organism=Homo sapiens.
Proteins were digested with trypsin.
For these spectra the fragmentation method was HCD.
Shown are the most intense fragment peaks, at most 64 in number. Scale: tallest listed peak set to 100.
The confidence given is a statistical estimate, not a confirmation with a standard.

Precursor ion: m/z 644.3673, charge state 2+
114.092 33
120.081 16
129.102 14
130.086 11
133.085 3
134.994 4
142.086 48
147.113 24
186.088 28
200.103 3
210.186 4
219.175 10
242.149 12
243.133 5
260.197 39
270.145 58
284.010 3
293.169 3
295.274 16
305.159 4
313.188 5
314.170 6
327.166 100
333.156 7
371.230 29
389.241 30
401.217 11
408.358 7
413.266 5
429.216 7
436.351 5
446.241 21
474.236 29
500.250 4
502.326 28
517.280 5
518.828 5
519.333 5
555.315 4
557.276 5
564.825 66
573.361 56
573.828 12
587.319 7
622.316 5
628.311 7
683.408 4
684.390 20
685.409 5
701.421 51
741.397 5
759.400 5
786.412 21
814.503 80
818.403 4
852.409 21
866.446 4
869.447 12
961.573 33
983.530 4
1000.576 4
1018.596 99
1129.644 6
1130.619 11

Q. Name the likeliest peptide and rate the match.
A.
1) (+42.01)-VQGFLQALELK: confident, 99%

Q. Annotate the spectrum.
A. y1 (147.113), y2 (260.197), y3 (389.241), y4 (502.326), y5 (573.361), y6 (701.421), y7 (814.503), y8 (961.573), y9 (1018.596), y10^2 (573.828), b1 (142.086), b2 (270.145), b3 (327.166), b4 (474.236), b5 (587.319), b7 (786.412), y1-18 (129.102), y1-17 (130.086), y3-18 (371.230), y6-18 (683.408), y6-17 (684.390), y9-18 (1000.576), y10-18^2 (564.825), a1 (114.092), a2 (242.149), a4 (446.241), internal QG (186.088), internal QA (200.103), internal LE (243.133), internal LQA (313.188), internal ALE (314.170), internal QGF (333.156), imm. F (120.081)

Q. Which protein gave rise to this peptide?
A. Dehydrodolichyl diphosphate synthase complex subunit DHDDS (DHDDS, Q86SQ9), residues 310 to 320.

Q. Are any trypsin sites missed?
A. Zero.

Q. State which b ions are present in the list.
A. b1, b2, b3, b4, b5 and b7.